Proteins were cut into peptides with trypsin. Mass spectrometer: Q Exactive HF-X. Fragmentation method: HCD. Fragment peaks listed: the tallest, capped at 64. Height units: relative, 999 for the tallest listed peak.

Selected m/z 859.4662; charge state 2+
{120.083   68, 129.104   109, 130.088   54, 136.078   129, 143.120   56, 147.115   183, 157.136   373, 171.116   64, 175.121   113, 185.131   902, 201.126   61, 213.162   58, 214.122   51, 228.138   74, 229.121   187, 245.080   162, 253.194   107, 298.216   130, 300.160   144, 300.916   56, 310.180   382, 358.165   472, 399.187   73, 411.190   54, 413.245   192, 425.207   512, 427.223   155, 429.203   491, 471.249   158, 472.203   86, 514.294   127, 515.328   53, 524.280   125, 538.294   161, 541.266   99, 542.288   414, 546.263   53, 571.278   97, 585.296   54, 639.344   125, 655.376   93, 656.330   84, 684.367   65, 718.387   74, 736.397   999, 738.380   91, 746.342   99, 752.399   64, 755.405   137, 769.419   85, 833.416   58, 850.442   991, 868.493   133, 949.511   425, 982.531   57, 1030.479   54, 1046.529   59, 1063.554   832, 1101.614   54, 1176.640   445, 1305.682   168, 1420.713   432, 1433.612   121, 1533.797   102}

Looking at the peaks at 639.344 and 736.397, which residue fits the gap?
The spacing of 97.053 matches proline (P), whose residue mass is 97.053.

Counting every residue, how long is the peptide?
The peptide has 15 residues.

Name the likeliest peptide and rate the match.
IAIDELNVNPTIDYK
Match probability: 0.99

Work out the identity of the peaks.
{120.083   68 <?>, 129.104   109 <y1-H2O>, 130.088   54 <y1-NH3>, 136.078   129 <imm. Y>, 143.120   56 <?>, 147.115   183 <y1>, 157.136   373 <a2>, 171.116   64 <?>, 175.121   113 <?>, 185.131   902 <b2>, 201.126   61 <internal-ID-CO>, 213.162   58 <?>, 214.122   51 <internal-NV>, 228.138   74 <internal-LN>, 229.121   187 <internal-ID>, 245.080   162 <internal-DE>, 253.194   107 <?>, 298.216   130 <b3>, 300.160   144 <internal-AID>, 300.916   56 <?>, 310.180   382 <y2>, 358.165   472 <internal-IDE>, 399.187   73 <?>, 411.190   54 <?>, 413.245   192 <b4>, 425.207   512 <y3>, 427.223   155 <internal-PTID>, 429.203   491 <internal-AIDE>, 471.249   158 <internal-IDEL>, 472.203   86 <?>, 514.294   127 <a5>, 515.328   53 <?>, 524.280   125 <b5-H2O>, 538.294   161 <y4>, 541.266   99 <?>, 542.288   414 <b5>, 546.263   53 <?>, 571.278   97 <?>, 585.296   54 <?>, 639.344   125 <y5>, 655.376   93 <b6>, 656.330   84 <?>, 684.367   65 <?>, 718.387   74 <y6-H2O>, 736.397   999 <y6>, 738.380   91 <?>, 746.342   99 <?>, 752.399   64 <b7-NH3>, 755.405   137 <?>, 769.419   85 <b7>, 833.416   58 <y7-NH3>, 850.442   991 <y7>, 868.493   133 <b8>, 949.511   425 <y8>, 982.531   57 <b9>, 1030.479   54 <?>, 1046.529   59 <y9-NH3>, 1063.554   832 <y9>, 1101.614   54 <?>, 1176.640   445 <y10>, 1305.682   168 <y11>, 1420.713   432 <y12>, 1433.612   121 <?>, 1533.797   102 <y13>}

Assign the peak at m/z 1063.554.
m/z 1063.554 corresponds to y9, i.e. the last 9 residues (NVNPTIDYK), charge 1+.